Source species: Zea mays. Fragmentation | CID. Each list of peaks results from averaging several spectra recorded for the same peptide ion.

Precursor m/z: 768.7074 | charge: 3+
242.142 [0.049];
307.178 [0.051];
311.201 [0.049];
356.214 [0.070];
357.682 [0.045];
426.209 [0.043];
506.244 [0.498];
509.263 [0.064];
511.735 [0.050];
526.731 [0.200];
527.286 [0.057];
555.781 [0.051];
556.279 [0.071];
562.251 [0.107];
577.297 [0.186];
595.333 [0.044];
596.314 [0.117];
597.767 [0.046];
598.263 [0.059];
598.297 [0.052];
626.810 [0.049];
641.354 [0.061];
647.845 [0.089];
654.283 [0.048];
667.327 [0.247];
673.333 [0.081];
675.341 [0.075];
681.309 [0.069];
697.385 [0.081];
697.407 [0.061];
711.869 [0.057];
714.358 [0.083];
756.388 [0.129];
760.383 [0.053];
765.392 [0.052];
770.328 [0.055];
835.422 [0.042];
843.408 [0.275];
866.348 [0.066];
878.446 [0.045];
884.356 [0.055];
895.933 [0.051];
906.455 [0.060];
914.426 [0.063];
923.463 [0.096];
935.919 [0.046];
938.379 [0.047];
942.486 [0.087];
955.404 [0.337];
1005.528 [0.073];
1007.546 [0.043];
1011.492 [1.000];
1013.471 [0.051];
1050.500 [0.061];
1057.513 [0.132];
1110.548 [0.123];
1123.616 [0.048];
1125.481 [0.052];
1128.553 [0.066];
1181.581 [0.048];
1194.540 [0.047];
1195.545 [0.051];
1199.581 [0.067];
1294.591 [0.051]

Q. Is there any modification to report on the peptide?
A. Yes, namely acetylation on the N-terminus.

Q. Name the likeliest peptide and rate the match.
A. [Acetyl]-MDPKPDASAPAAVPAEHAAYPR
Confidence: 99%

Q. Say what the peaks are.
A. 1011.492: y9+, 506.244: y9++, 955.404: b9+, 843.408: y7+, 526.731: b10++, 577.297: y5+, 1057.513: y21-NH3++, 1110.548: y10+, 562.251: b11++, 714.358: y6+, 675.341: y13++, 866.348: b8-H2O+, 509.263: int PKPDA, 914.426: y8+, 598.263: b12++ M+1, 884.356: b8+, 895.933: y18++, 1195.545: b12+ M+1, 555.781: y10++, 626.810: y12++, 242.142: int AAV, 1181.581: y11+, 938.379: b9-NH3+, 1194.540: b12+, 597.767: b12++, 357.682: y6++

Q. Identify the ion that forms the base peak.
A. The ion y9+ accounts for m/z 1011.492: the last 9 residues (PAEHAAYPR), charge 1+.